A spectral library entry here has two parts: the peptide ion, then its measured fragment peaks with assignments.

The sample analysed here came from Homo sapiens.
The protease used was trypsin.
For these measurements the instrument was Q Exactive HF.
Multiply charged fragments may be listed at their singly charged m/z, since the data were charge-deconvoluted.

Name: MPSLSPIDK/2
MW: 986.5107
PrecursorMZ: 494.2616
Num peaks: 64
147.113 31 y1
155.118 5
156.077 6
157.097 12 internal PS-CO
158.091 7
159.092 7
167.081 9 internal PS-H2O
169.098 6
169.133 16
173.128 27 internal SL-CO
175.119 39
181.096 15
183.148 19 internal PI-CO
185.092 23 internal PS
187.144 8
189.086 5
197.128 11
199.180 11
201.105 8 a2
201.123 15 internal SL
204.134 5
207.113 5
211.143 8 internal PI
213.086 11
215.138 16
217.081 7
226.118 9
229.099 6 b2
231.096 8
241.080 7
243.134 10
244.130 7 y2-H2O
244.165 24
251.148 8
262.139 32 y2
280.164 7 internal PSL-H2O
289.130 7
298.177 5 internal PSL
304.445 7
306.158 14
315.143 6
326.168 24 internal PID
360.188 6
375.223 6 y3
385.206 13 internal PSLS
413.197 8
472.276 73 y4
503.287 7
522.231 19
541.298 6 y5-H2O
559.305 35 y5
632.334 5
651.273 18
672.386 22 y6
680.326 6
698.331 5
710.370 8
719.873 5
741.410 8 y7-H2O
745.413 11
759.421 76 y7
769.406 6
856.473 100 y8
874.450 8
Match confidence: 99%

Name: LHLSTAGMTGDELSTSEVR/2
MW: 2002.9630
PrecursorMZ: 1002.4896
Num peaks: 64
166.061 19
175.119 10 y1
178.134 4
190.609 2
207.162 2
223.156 17 a2
234.123 18
235.123 2
251.150 100 b2
274.187 9 y2
279.141 2
304.450 9
338.183 2 internal HLS
346.223 2 b3-H2O
364.234 43 b3
366.177 4
433.257 5 b4-H2O
451.266 4 b4
452.086 2
490.266 4 y4
492.259 2
510.263 3
516.292 2
534.303 4 b5-H2O
551.380 2
591.305 3 y5
605.335 5 b6-H2O
623.348 5 b6
626.614 2
678.345 5 y6
680.369 5 b7
720.586 2
729.387 5
732.273 2
791.424 5 y7
845.433 5
860.418 3
880.951 4
912.462 3 b9
920.462 21 y8
937.423 3 y18-NH3²⁺
945.944 4 y18²⁺
947.451 2
984.466 6
993.982 4 parent-NH3²⁺
1058.495 2
1075.514 5
1092.508 12 y10
1188.620 3
1193.557 22 y11
1324.610 3 y12
1325.590 3
1381.627 33 y13
1452.650 26 y14
1535.671 3
1553.712 24 y15
1622.716 3 y16-H2O
1623.732 4 y16-NH3
1640.745 44 y16
1642.734 8
1735.759 4
1753.827 20 y17
1754.808 25
2003.968 29 parent
Match confidence: 99%

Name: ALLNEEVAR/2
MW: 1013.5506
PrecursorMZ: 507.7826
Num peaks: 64
147.113 22
156.076 9
157.133 19 a2
158.092 31 y1-NH3
159.091 94
170.060 16
175.119 92 y1
185.128 13 b2
185.165 11
186.087 13
187.087 9
193.097 8
196.145 8
197.128 15
199.180 100
207.112 62
209.103 8
215.138 18
217.259 27
225.098 18
227.175 59
235.108 22
242.149 13
246.156 48 y2
262.139 33
286.150 9
298.212 20 b3
304.501 8
305.135 12
310.047 14
323.146 19
357.187 32
360.071 12
373.172 9
375.197 11
388.061 12
410.176 8
463.202 15
478.213 30
481.216 13
489.257 51
503.255 10
512.293 10
549.251 13
560.277 77
564.249 15
603.318 15
606.273 69
618.303 19
660.352 10
698.390 12
719.356 31
757.381 12
773.406 13
774.423 8
781.361 72
790.393 62
791.407 24
822.407 9
823.411 15 b8-NH3
852.402 31
853.391 11
903.470 13
1015.571 48
Match confidence: 95%